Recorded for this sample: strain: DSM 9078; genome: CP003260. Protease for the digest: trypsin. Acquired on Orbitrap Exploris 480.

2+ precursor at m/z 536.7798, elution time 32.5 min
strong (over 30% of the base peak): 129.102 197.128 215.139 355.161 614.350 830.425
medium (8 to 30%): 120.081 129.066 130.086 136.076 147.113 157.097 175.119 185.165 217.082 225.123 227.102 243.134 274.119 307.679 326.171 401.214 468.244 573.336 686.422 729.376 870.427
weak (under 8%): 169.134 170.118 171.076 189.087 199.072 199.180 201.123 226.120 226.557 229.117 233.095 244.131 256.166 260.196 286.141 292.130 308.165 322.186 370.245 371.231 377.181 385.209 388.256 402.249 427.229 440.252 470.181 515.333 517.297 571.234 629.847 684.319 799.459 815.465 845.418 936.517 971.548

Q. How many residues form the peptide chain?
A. Number of residues: 9.

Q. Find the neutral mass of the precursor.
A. A neutral mass of 1071.545 Da follows from (m/z − 1.00728) × 2.

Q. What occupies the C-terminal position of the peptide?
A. K, that is, lysine.

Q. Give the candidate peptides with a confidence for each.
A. EITDPEQIK
Posterior probability: 99%

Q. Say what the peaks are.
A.
129.102,y1-H2O
130.086,y1-NH3
147.113,y1
189.087,int. TD-CO
199.072,int. TD-H2O
215.139,a2
217.082,int. TD
225.123,b2-H2O
227.102,int. PE
243.134,b2
260.196,y2
307.679,y5²⁺
326.171,b3-H2O
355.161,int. PEQ
370.245,y3-H2O
371.231,y3-NH3
388.256,y3
468.244,int. PEQI
517.297,y4
614.350,y5
729.376,y6
830.425,y7

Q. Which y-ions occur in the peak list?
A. y1, y2, y3, y4, y5, y6 and y7.

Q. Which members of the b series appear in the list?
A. b2.

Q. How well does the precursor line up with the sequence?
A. A theoretical m/z of 536.7797 puts the error at +0.2 ppm.

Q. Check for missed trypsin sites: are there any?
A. Count: 0.